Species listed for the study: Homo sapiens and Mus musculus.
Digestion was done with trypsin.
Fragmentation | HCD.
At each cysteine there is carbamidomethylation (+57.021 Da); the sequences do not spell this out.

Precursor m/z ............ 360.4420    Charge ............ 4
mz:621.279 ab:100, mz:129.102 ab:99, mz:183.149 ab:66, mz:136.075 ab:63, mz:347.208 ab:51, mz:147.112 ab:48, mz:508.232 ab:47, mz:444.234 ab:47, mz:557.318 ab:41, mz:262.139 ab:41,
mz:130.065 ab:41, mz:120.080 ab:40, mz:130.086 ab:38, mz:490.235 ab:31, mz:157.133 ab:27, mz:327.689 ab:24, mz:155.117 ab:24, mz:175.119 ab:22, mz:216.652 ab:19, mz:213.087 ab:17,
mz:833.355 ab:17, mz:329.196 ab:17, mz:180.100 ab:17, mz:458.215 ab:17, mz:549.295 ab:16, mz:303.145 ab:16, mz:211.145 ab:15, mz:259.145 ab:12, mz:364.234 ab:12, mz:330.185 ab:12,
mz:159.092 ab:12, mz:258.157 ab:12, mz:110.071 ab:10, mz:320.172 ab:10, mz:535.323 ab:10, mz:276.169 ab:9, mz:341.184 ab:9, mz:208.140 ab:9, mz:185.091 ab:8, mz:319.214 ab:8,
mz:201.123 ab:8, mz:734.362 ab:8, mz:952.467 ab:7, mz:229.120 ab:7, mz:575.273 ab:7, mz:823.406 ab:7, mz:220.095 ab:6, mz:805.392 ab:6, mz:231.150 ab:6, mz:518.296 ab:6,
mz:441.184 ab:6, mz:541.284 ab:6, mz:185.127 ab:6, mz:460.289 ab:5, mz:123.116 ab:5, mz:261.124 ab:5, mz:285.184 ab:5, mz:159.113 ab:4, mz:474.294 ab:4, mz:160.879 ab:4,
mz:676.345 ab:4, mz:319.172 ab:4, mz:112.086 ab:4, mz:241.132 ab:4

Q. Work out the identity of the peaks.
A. 112.086: immonium R-NH3; 120.080: immonium F; 129.102: y1-H2O; 130.086: y1-NH3; 136.075: immonium Y; 147.112: y1; 159.092: immonium W; 180.100: y3++; 258.157: b2-H2O; 259.145: b2-NH3; 262.139: y2; 276.169: b2; 319.214: a3; 329.196: b3-H2O; 330.185: b3-NH3; 341.184: y3-H2O; 347.208: b3; 458.215: RWD internal; 460.289: b4; 490.235: y7++; 621.279: YRWD internal

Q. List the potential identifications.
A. KFAIYRWDPDK
P(correct): 0.99

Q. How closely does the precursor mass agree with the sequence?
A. Calculated m/z: 360.4424; error: -1.1 ppm.

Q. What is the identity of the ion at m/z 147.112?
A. m/z 147.112 corresponds to y1, i.e. the last residue (K), charge 1+.

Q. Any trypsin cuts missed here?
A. 2 missed, following K1 and R6.

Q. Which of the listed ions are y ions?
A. y1, y2, y3 and y7.